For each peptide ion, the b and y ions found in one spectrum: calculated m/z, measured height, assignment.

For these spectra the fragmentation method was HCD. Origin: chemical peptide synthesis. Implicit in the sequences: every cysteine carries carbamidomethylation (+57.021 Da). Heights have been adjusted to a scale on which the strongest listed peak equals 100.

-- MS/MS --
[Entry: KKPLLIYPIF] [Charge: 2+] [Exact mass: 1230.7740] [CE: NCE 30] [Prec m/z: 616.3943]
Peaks
166.086 / 58.98% (y1)
257.197 / 26.00% (b2)
279.170 / 13.00% (y2)
347.255 / 3.00% (b6^2)
354.250 / 3.00% (b3)
376.223 / 89.99% (y3)
428.786 / 21.00% (b7^2)
467.334 / 9.00% (b4)
477.313 / 83.98% (b8^2)
533.855 / 26.00% (b9^2)
539.286 / 36.01% (y4)
580.418 / 16.00% (b5)
693.502 / 43.99% (b6)
856.565 / 100.00% (b7)
953.618 / 11.00% (b8)
975.591 / 5.00% (y8)
1066.702 / 24.00% (b9)
1103.686 / 1.00% (y9)

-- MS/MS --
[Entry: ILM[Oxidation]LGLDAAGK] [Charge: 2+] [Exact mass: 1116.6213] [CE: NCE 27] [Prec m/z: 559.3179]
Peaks
147.113 / 2.00% (y1)
204.134 / 11.00% (y2)
227.175 / 50.00% (b2)
275.171 / 7.00% (y3)
346.208 / 13.00% (y4)
374.211 / 58.01% (b3)
446.234 / 56.01% (y9^2)
461.235 / 13.00% (y5)
487.295 / 6.00% (b4)
502.776 / 58.01% (y10^2)
544.316 / 4.00% (b5)
574.320 / 13.00% (y6)
631.341 / 96.00% (y7)
657.400 / 1.00% (b6)
744.425 / 85.01% (y8)
772.427 / 1.00% (b7)
843.464 / 1.00% (b8)
891.460 / 100.00% (y9)
914.502 / 2.00% (b9)
1004.544 / 13.00% (y10)

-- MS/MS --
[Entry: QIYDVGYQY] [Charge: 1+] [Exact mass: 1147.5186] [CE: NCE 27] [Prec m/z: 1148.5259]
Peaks
242.150 / 47.73% (b2)
310.140 / 44.31% (y2)
405.213 / 20.46% (b3)
473.203 / 12.50% (y3)
520.240 / 100.00% (b4)
530.225 / 9.09% (y4)
619.309 / 51.12% (b5)
629.293 / 22.73% (y5)
676.330 / 38.65% (b6)
744.320 / 6.82% (y6)
839.393 / 26.15% (b7)
907.383 / 10.23% (y7)
967.452 / 13.64% (b8)

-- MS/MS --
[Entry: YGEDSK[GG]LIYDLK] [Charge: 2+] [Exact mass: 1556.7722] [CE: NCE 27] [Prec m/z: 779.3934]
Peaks
147.113 / 34.01% (y1)
221.092 / 32.01% (b2)
260.197 / 85.01% (y2)
350.135 / 22.00% (b3)
375.224 / 45.00% (y3)
465.162 / 28.00% (b4)
503.800 / 2.00% (y7^2)
510.753 / 2.00% (b8^2)
538.287 / 100.00% (y4)
547.316 / 8.00% (y8^2)
552.194 / 6.00% (b5)
604.830 / 10.00% (y9^2)
649.799 / 7.00% (b10^2)
651.371 / 60.01% (y5)
669.351 / 22.00% (y10^2)
697.862 / 50.00% (y11^2)
764.455 / 58.01% (y6)
794.332 / 23.00% (b6)
907.416 / 35.01% (b7)
1006.593 / 23.00% (y7)
1020.500 / 47.00% (b8)
1093.625 / 37.01% (y8)
1183.563 / 16.00% (b9)
1208.652 / 39.99% (y9)
1298.590 / 29.00% (b10)
1337.695 / 7.00% (y10)
1394.716 / 11.00% (y11)
1411.674 / 12.00% (b11)

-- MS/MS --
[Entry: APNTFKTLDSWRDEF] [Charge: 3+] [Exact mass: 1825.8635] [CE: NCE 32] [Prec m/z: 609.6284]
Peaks
166.086 / 97.18% (y1)
169.097 / 35.21% (b2)
531.256 / 12.68% (b5)
566.257 / 22.54% (y4)
648.815 / 28.16% (y10^2)
722.349 / 30.98% (y11^2)
752.336 / 33.80% (y5)
760.399 / 9.86% (b7)
772.873 / 49.31% (y12^2)
829.894 / 100.00% (y13^2)
839.368 / 92.98% (y6)
878.420 / 22.54% (y14^2)
954.395 / 92.98% (y7)
1067.479 / 36.62% (y8)
1168.527 / 63.38% (y9)
1296.622 / 21.13% (y10)